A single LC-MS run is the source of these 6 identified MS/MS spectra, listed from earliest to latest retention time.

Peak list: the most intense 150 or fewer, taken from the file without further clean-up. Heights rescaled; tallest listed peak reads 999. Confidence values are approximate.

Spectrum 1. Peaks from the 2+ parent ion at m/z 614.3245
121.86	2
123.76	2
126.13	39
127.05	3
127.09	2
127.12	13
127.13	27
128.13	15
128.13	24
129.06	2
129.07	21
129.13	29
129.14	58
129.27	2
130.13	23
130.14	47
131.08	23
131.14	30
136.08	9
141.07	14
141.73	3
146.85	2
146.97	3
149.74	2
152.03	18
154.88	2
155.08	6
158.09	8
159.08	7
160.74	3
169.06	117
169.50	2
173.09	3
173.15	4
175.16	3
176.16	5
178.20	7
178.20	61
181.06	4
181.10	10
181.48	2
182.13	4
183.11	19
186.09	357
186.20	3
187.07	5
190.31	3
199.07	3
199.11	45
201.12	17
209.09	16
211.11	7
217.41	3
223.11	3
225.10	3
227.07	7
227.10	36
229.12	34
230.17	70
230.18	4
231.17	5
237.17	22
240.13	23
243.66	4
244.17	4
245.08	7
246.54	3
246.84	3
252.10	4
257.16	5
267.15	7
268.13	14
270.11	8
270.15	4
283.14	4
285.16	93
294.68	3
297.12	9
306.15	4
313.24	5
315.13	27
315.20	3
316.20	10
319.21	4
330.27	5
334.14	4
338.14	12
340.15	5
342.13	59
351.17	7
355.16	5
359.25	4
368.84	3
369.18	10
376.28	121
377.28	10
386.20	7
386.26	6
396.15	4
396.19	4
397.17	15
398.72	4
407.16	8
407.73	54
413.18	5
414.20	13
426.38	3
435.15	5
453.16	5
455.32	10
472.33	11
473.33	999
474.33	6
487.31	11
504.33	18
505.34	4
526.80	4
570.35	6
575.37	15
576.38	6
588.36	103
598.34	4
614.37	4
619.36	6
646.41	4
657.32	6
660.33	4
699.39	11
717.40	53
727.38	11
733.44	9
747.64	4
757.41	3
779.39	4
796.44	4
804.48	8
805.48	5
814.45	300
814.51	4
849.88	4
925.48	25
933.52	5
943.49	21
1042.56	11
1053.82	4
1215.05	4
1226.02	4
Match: GQVEPEDPK[TMT6plex]
Match confidence: 99%
Matched peaks:
376.28: y1
473.33: y2
588.36: y3
717.40: y4
814.45: y5
407.73: y5(2+)
943.49: y6
1042.56: y7
186.09: b2
285.16: b3
414.20: b4
359.25: y1-NH3
455.32: y2-H2O
570.35: y3-H2O
699.39: y4-H2O
796.44: y5-H2O
398.72: y5-H2O(2+)
925.48: y6-H2O
169.06: b2-NH3
267.15: b3-H2O
268.13: b3-NH3
396.19: b4-H2O
397.17: b4-NH3
158.09: a2
257.16: a3
386.20: a4
199.11: internal EP-CO
201.12: internal VE-CO
209.09: internal EP-H2O
211.11: internal VE-H2O
227.07: internal ED-H2O
227.10: internal EP
229.12: internal VE
245.08: internal ED
342.13: internal PED
230.17: intact tag
126.13: tag reporter
127.12: tag reporter
127.13: tag reporter
128.13: tag reporter
128.13: tag reporter
129.13: tag reporter
129.14: tag reporter
130.13: tag reporter
130.14: tag reporter
131.14: tag reporter
231.17: intact tag+i
377.28: y1+i
474.33: y2+i

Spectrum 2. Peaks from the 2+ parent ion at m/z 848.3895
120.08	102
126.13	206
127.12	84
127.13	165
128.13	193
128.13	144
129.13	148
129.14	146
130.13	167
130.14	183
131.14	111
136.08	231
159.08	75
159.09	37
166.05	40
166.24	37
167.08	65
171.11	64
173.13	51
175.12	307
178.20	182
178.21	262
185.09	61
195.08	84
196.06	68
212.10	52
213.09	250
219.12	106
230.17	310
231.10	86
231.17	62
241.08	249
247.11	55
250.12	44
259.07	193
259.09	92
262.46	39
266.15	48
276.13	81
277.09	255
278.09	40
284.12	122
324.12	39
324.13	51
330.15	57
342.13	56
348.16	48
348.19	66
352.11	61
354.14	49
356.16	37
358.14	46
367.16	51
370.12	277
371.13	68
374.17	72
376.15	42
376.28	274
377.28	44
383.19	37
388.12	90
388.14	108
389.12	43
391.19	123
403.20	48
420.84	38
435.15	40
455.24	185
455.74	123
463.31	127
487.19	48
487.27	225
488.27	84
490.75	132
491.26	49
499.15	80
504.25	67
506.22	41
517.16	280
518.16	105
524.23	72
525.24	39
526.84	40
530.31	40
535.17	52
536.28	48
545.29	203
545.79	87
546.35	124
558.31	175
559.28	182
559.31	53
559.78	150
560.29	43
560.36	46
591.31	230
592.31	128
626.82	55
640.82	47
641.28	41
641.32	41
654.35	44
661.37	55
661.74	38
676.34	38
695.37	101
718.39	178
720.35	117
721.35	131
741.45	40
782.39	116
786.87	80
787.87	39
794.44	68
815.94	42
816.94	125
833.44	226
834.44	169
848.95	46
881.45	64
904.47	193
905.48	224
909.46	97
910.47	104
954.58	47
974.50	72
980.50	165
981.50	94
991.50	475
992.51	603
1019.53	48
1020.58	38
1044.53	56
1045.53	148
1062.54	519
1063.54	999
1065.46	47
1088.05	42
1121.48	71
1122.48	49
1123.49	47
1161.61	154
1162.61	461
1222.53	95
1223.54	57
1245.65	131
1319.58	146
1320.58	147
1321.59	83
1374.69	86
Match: EEEM[Oxidation]VASALETVSER
Match confidence: 99%
Matched peaks:
175.12: y1
391.19: y3
591.31: y5
720.35: y6
833.44: y7
904.47: y8
991.50: y9
1062.54: y10
1161.61: y11
259.09: b2
388.14: b3
535.17: b4
374.17: y3-NH3
1044.53: y10-H2O
241.08: b2-H2O
370.12: b3-H2O
517.16: b4-H2O
641.28: b6-CH4SO
231.10: a2
358.14: internal EM[Oxidation]V-H2O
376.15: internal EM[Oxidation]V
126.13: tag reporter
127.12: tag reporter
127.13: tag reporter
128.13: tag reporter
128.13: tag reporter
129.13: tag reporter
129.14: tag reporter
130.13: tag reporter
130.14: tag reporter
131.14: tag reporter
371.13: b3-H2O+i
518.16: b4-H2O+i
592.31: y5+i
834.44: y7+i

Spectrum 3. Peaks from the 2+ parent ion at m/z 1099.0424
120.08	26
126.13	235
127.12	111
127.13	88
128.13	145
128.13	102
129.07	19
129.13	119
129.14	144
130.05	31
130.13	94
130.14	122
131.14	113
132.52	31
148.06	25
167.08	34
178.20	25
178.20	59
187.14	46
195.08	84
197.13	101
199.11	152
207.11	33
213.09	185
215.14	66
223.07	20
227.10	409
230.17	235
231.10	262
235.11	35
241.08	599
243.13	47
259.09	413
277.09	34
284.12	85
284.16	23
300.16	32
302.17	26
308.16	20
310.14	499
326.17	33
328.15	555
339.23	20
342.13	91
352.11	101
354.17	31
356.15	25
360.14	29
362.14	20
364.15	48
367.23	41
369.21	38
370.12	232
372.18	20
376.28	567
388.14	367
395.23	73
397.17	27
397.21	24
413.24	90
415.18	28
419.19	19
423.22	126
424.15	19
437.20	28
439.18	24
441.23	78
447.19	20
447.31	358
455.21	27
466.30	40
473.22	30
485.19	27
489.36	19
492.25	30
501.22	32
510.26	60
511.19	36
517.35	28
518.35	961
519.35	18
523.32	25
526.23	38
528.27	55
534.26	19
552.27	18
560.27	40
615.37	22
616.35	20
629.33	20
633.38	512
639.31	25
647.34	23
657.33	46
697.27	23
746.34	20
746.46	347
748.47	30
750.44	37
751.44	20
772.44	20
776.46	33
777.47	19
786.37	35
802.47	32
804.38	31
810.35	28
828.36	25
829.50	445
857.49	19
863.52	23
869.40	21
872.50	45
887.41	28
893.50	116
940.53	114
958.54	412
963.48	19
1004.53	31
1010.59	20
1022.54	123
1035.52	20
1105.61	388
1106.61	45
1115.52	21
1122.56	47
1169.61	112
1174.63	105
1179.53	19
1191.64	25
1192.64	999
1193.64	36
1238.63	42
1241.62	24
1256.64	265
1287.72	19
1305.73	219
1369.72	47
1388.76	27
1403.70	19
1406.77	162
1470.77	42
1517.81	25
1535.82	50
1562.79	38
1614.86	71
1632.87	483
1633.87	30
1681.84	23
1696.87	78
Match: EEEIPETISFEM[Oxidation]LDAAK[TMT6plex]
Match confidence: 99%
Matched peaks:
376.28: y1
447.31: y2
518.35: y3
633.38: y4
746.46: y5
893.50: y6
1022.54: y7
1169.61: y8
1256.64: y9
1369.72: y10
1470.77: y11
1696.87: y13
259.09: b2
388.14: b3
501.22: b4
828.36: b7
615.37: y4-H2O
616.35: y4-NH3
829.50: y6-CH4SO
958.54: y7-CH4SO
1004.53: y7-H2O
1105.61: y8-CH4SO
1192.64: y9-CH4SO
1238.63: y9-H2O
1305.73: y10-CH4SO
1406.77: y11-CH4SO
1535.82: y12-CH4SO
1632.87: y13-CH4SO
241.08: b2-H2O
370.12: b3-H2O
810.35: b7-H2O
231.10: a2
360.14: a3
473.22: a4
187.14: internal TI-CO
197.13: internal TI-H2O
199.11: internal PE-CO
207.11: internal SF-CO
215.14: internal TI
227.10: internal PE
235.11: internal SF
243.13: internal EI
277.09: internal EM[Oxidation]
284.16: internal TIS-H2O
300.16: internal LDA
302.17: internal TIS
310.14: internal PET-H2O
328.15: internal PET
354.17: internal EEI-H2O
364.15: internal SFE
372.18: internal EEI
424.15: internal FEM[Oxidation]
441.23: internal IPET
447.19: internal M[Oxidation]LDA
511.19: internal SFEM[Oxidation]
528.27: internal PETIS
120.08: Imm-F
230.17: intact tag
126.13: tag reporter
127.12: tag reporter
127.13: tag reporter
128.13: tag reporter
128.13: tag reporter
129.13: tag reporter
129.14: tag reporter
130.13: tag reporter
130.14: tag reporter
131.14: tag reporter
519.35: y3+i
1106.61: y8-CH4SO+i
1193.64: y9-CH4SO+i
1633.87: y13-CH4SO+i

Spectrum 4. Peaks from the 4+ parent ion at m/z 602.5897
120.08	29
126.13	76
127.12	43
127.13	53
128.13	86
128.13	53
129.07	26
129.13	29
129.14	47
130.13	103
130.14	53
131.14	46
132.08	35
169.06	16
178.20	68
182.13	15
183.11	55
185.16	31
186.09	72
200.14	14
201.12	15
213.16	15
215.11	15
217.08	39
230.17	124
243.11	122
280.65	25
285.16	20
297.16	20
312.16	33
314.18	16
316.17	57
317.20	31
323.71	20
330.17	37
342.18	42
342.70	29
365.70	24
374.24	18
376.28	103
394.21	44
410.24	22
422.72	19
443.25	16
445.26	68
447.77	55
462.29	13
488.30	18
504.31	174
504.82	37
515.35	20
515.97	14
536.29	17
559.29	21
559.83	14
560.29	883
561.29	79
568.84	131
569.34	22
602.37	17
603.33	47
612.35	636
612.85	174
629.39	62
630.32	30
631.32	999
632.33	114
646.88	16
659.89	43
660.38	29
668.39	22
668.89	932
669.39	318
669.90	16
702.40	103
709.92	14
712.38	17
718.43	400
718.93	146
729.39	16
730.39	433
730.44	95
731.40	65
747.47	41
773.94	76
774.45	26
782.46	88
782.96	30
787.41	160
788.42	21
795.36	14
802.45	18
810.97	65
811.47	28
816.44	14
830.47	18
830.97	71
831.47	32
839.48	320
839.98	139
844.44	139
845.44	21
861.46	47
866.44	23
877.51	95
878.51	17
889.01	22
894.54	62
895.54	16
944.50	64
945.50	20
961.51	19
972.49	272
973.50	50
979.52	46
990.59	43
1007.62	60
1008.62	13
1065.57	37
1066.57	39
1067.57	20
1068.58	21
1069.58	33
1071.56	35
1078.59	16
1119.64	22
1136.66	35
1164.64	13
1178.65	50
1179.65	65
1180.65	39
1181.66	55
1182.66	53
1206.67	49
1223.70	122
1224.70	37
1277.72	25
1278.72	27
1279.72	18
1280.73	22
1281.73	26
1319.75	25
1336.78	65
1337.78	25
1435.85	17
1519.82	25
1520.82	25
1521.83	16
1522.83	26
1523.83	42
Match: [TMT6plex]-SQDAVGGQVLSELFTNRK[TMT6plex]
Match confidence: 99%
Cleavage: one end was not made by the enzyme
Matched peaks:
376.28: y1
323.71: y3(2+)
747.47: y4
374.24: y4(2+)
894.54: y5
447.77: y5(2+)
1007.62: y6
504.31: y6(2+)
1136.66: y7
568.84: y7(2+)
1223.70: y8
612.35: y8(2+)
1336.78: y9
668.89: y9(2+)
1435.85: y10
718.43: y10(2+)
782.46: y11(2+)
810.97: y12(2+)
839.48: y13(2+)
889.01: y14(2+)
317.20: b1
445.26: b2
560.29: b3
631.32: b4
730.39: b5
787.41: b6
844.44: b7
972.49: b8
1071.56: b9
515.35: y2-NH3
629.39: y3-NH3
730.44: y4-NH3
877.51: y5-NH3
990.59: y6-NH3
1119.64: y7-NH3
559.83: y7-H2O(2+)
1206.67: y8-NH3
1319.75: y9-NH3
659.89: y9-H2O(2+)
709.92: y10-NH3(2+)
773.94: y11-NH3(2+)
802.45: y12-NH3(2+)
830.47: y13-H2O(2+)
830.97: y13-NH3(2+)
712.38: b5-H2O
603.33: a4
702.40: a5
816.44: a7
944.50: a8
183.11: internal LS-H2O
185.16: internal VL-CO
186.09: internal GQ
201.12: internal LS
213.16: internal VL
217.08: internal SE
243.11: internal GGQ
285.16: internal GQV
312.16: internal LSE-H2O
330.17: internal LSE
342.18: internal VGGQ
443.25: internal LSEL
120.08: Imm-F
230.17: intact tag
126.13: tag reporter
127.12: tag reporter
127.13: tag reporter
128.13: tag reporter
128.13: tag reporter
129.13: tag reporter
129.14: tag reporter
130.13: tag reporter
130.14: tag reporter
131.14: tag reporter
504.82: y6(2+)+i
561.29: b3+i
569.34: y7(2+)+i
612.85: y8(2+)+i
632.33: b4+i
669.39: y9(2+)+i
669.90: y9(2+)+2i
718.93: y10(2+)+i
731.40: b5+i
774.45: y11-NH3(2+)+i
782.96: y11(2+)+i
788.42: b6+i
811.47: y12(2+)+i
831.47: y13-NH3(2+)+i
839.98: y13(2+)+i
845.44: b7+i
878.51: y5-NH3+i
895.54: y5+i
945.50: a8+i
973.50: b8+i
1008.62: y6+i
1224.70: y8+i
1337.78: y9+i

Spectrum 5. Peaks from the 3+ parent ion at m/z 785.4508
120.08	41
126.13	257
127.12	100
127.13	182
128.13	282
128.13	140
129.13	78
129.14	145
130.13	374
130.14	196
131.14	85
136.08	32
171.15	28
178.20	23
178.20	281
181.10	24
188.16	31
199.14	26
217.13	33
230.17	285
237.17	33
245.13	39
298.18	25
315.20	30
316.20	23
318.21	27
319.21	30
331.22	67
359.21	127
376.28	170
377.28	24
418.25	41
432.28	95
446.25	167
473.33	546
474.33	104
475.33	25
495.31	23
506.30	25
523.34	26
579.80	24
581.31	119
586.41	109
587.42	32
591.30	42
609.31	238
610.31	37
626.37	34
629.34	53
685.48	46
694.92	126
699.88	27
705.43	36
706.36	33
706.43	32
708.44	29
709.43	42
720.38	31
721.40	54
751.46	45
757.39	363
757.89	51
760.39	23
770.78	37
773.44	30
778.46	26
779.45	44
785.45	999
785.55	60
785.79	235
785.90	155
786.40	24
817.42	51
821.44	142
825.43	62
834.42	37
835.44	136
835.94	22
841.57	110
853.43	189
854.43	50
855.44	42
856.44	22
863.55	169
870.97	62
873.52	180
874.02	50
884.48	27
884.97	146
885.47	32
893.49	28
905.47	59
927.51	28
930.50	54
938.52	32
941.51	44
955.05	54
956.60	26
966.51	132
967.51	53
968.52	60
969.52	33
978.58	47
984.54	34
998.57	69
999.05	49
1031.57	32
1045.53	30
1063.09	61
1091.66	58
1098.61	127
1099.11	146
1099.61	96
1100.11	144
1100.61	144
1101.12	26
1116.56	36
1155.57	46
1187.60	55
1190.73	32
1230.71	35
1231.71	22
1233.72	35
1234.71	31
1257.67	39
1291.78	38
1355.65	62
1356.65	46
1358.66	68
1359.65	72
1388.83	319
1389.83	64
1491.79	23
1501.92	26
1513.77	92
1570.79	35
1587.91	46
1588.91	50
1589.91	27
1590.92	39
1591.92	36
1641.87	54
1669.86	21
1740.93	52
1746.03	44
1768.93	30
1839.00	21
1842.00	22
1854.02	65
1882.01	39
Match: [TMT6plex]-ESYPFLPTVIDGVVLPK[TMT6plex] plus a sodium ion in place of a proton (+21.982 Da), site not determined
Match confidence: 90%
Matched peaks:
376.28: y1
473.33: y2
237.17: y2(2+)
586.41: y3
685.48: y4
841.57: y6
978.58: y7
1091.66: y8
1190.73: y9
1291.78: y10
1388.83: y11
694.92: y11(2+)
1501.92: y12
751.46: y12(2+)
1746.03: y14
873.52: y14(2+)
955.05: y15(2+)
998.57: y16(2+)
359.21: b1
446.25: b2
609.31: b3
706.36: b4
853.43: b5
966.51: b6
1513.77: b11
1570.79: b12
1669.86: b13
1768.93: b14
1882.01: b15
591.30: b3-H2O
331.22: a1
418.25: a2
581.31: a3
825.43: a5
938.52: a6
1641.87: a13
1740.93: a14
1854.02: a15
779.45: p-H2O(3+)
785.45: p(3+)
171.15: internal VV-CO
199.14: internal VV
217.13: internal PF-CO
245.13: internal PF
298.18: internal PTV
120.08: Imm-F
136.08: Imm-Y
230.17: intact tag
126.13: tag reporter
127.12: tag reporter
127.13: tag reporter
128.13: tag reporter
128.13: tag reporter
129.13: tag reporter
129.14: tag reporter
130.13: tag reporter
130.14: tag reporter
131.14: tag reporter
377.28: y1+i
474.33: y2+i
475.33: y2+2i
587.42: y3+i
610.31: b3+i
785.79: p(3+)+i
854.43: b5+i
855.44: b5+2i
856.44: b5+3i
874.02: y14(2+)+i
967.51: b6+i
968.52: b6+2i
969.52: b6+3i
1389.83: y11+i

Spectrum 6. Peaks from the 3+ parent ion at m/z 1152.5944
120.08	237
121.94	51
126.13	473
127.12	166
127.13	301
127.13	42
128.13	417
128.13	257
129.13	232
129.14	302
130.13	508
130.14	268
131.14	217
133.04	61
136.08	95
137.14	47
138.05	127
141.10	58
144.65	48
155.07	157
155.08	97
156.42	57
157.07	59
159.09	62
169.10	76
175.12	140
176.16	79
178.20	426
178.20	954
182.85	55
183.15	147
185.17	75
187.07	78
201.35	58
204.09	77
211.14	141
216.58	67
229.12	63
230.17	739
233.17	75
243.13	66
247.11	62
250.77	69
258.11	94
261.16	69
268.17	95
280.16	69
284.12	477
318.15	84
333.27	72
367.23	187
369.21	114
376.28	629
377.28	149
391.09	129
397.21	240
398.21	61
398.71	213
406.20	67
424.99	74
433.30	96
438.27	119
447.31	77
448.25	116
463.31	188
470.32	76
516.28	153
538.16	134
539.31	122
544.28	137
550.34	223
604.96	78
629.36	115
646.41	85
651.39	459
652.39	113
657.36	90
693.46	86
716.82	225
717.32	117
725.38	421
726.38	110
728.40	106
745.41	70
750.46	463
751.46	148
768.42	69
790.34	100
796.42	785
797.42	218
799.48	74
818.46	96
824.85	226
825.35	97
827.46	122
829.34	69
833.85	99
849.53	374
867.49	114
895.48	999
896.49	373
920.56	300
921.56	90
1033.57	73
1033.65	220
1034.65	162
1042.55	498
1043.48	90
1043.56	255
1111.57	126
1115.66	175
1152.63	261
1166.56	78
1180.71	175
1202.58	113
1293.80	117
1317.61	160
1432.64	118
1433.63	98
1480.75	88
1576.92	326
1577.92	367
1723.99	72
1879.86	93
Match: [TMT6plex]-HATGEAVFC[Carbamidomethyl]DDM[Oxidation]SVLPGELFLAVVTSSK[TMT6plex] at M+1
Match confidence: 99%
Matched peaks:
376.28: y1
463.31: y2
550.34: y3
651.39: y4
750.46: y5
849.53: y6
920.56: y7
1033.65: y8
1180.71: y9
1293.80: y10
1576.92: y13
367.23: b1
438.27: b2
539.31: b3
725.38: b5
796.42: b6
398.71: b6(2+)
895.48: b7
448.25: b7(2+)
1042.55: b8
1202.58: b9
1317.61: b10
1432.64: b11
716.82: b11(2+)
790.34: b12(2+)
833.85: b13(2+)
824.85: b13-H2O(2+)
768.42: a6
867.49: a7
155.08: internal PG
183.15: internal LP-CO
187.07: internal GE
211.14: internal LP
233.17: internal LF-CO
243.13: internal EL
258.11: internal GEA
261.16: internal LF
268.17: internal LPG
284.12: internal PGE
391.09: internal C[Carbamidomethyl]DD
397.21: internal LPGE
538.16: internal FC[Carbamidomethyl]DD
544.28: internal PGELF
657.36: internal PGELFL
120.08: Imm-F
133.04: Imm-C(cam)
230.17: intact tag
126.13: tag reporter
127.12: tag reporter
127.13: tag reporter
127.13: tag reporter
128.13: tag reporter
128.13: tag reporter
129.13: tag reporter
129.14: tag reporter
130.13: tag reporter
130.14: tag reporter
131.14: tag reporter
377.28: y1+i
398.21: internal LPGE+i
652.39: y4+i
717.32: b11(2+)+i
726.38: b5+i
751.46: y5+i
797.42: b6+i
825.35: b13-H2O(2+)+i
896.49: b7+i
921.56: y7+i
1034.65: y8+i
1043.56: b8+i
1433.63: b11+i
1577.92: y13+i

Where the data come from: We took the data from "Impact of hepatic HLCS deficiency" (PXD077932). The biological material was derived from Mus musculus. Proteins were digested with trypsin. The instrument in this experiment was Orbitrap Fusion Lumos; ions were fragmented by HCD.